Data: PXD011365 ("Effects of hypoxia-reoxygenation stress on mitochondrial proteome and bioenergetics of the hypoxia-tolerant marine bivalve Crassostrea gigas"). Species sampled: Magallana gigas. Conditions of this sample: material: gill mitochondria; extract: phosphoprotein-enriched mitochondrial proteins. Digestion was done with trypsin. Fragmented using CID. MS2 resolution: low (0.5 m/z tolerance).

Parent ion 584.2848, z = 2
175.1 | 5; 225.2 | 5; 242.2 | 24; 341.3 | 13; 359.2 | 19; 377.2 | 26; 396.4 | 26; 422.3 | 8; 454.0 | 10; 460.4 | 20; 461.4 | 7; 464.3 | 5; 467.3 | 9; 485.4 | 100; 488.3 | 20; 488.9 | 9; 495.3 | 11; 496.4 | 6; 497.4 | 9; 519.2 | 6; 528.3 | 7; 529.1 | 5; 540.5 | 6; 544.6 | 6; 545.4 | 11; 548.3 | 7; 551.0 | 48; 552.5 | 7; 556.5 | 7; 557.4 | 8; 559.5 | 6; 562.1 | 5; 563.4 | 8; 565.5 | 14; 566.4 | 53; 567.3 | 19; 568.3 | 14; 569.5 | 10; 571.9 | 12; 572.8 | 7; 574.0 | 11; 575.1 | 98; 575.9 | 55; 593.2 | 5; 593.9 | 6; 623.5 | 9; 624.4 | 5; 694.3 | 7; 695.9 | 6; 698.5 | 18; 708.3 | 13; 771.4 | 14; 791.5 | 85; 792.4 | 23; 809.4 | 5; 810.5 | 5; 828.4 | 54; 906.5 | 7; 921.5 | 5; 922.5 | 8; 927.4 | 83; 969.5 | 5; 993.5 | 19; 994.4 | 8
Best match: SSSDPAYTAIR (firm, 99%)
Elemental formula: C49H78N14O19; Error: -1.5 ppm; Share of listed intensity explained: 35%; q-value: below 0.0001; Precursor neutral mass: 1166.555 Da; Residues whose order the peaks leave open: A9-R11
Peak identities: 575.1 (precursor-H2O(2+)), 791.5 (y7), 377.2 (b4), 396.4 (y7(2+)), 792.4 (y7 M+1), 460.4 (y4), 359.2 (y3), 993.5 (y9 or b10), 708.3 (b7), 341.3 (y3-H2O), 545.4 (b6), 454.0 (y8(2+)), 497.4 (y9(2+)), 623.5 (y5), 694.3 (y6), 461.4 (y4 M+1), 906.5 (y8), 809.4 (b8)